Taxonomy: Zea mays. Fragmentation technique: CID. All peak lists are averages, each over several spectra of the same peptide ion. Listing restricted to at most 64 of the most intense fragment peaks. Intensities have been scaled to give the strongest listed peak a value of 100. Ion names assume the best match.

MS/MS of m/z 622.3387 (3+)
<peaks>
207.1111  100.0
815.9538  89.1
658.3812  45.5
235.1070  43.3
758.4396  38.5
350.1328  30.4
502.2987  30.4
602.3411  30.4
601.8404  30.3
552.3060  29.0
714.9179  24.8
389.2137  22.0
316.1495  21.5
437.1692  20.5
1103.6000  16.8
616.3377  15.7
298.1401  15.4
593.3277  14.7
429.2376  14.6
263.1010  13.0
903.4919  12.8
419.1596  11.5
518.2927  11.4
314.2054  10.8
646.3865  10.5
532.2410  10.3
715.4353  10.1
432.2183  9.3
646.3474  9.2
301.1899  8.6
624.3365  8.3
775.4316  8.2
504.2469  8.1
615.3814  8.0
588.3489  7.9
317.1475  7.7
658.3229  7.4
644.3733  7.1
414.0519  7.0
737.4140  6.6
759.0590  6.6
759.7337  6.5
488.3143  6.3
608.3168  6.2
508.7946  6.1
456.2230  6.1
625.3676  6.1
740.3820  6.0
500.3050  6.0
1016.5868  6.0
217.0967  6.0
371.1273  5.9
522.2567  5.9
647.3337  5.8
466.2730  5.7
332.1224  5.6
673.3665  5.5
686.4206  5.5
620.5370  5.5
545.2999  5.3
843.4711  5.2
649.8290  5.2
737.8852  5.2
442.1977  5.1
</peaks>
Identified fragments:
y5 518.2927
y6 646.3865
y7 775.4316
y8 903.4919
y9^2 508.7946
y10 1103.6000
y10^2 552.3060
y11^2 601.8404
y12^2 658.3812
y13^2 714.9179
y14^2 758.4396
y15^2 815.9538
b2 235.1070
b3 350.1328
b4 437.1692
y11-NH3^2 593.3277
b2-H2O 217.0967
b3-H2O 332.1224
b4-H2O 419.1596
b5-H2O 532.2410
a2 207.1111
precursor-H2O^3 616.3377
internal FD 263.1010
internal DSL-H2O 298.1401
internal SLL 314.2054
internal DSL 316.1495
internal DSLL 429.2376
internal DSL M+1 317.1475
y11^2 M+1 602.3411
Candidate sequences:
#1 SFDSLLVSLQEKGNSLK 0.99
Modified residues: none; Calculated monoisotopic mass: 1863.9942 Da; Share of listed intensity explained: 72%; Residues the ladder does not order: S1-F2, G13-K17